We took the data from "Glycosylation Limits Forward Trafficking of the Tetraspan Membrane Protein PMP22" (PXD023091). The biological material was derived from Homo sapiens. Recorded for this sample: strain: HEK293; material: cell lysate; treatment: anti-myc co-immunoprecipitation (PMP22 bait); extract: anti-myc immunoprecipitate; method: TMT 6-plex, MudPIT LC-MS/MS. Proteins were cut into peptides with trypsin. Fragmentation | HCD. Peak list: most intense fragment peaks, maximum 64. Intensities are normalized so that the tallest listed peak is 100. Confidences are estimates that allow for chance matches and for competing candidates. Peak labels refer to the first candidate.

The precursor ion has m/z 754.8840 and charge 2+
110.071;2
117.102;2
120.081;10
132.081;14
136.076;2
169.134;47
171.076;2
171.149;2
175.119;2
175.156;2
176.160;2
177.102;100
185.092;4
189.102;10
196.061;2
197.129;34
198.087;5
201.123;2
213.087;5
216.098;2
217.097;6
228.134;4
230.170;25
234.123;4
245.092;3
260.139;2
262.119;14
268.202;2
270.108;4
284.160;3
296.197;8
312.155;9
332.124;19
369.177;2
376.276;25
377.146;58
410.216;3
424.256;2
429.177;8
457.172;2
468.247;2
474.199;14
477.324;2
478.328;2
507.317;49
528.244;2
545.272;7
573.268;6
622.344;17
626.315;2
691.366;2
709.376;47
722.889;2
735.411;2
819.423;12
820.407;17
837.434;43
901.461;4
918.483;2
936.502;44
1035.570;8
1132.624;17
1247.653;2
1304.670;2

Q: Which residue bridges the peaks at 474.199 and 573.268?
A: Peak-to-peak difference 99.069; matches valine (V), residue mass 99.068.

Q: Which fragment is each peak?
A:
376.276  y1 +K[TMT6plex]
709.376  y4 +ADM[Oxidation]
837.434  y5 +Q
936.502  y6 +V
1035.570  y7 +V
1132.624  y8 +P
1247.653  y9 +D
262.119  b2 +FN
377.146  b3 +D
474.199  b4 +P
573.268  b5 +V
691.366  y4-H2O
819.423  y5-H2O
820.407  y5-NH3
410.216  y5-H2O++
245.092  b2-NH3
457.172  b4-NH3
234.123  a2
545.272  a5
722.889  precursor-CH4SO++
169.134  internal PV-CO
185.092  internal DP-CO
197.129  internal PV
213.087  internal DP
228.134  internal VQ
296.197  internal PVV
312.155  internal DPV
424.256  internal PVVQ
120.081  imm. F
230.170  cleaved tag

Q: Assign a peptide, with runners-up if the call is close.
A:
- FNDPVVQADM[Oxidation]K[TMT6plex] [99%]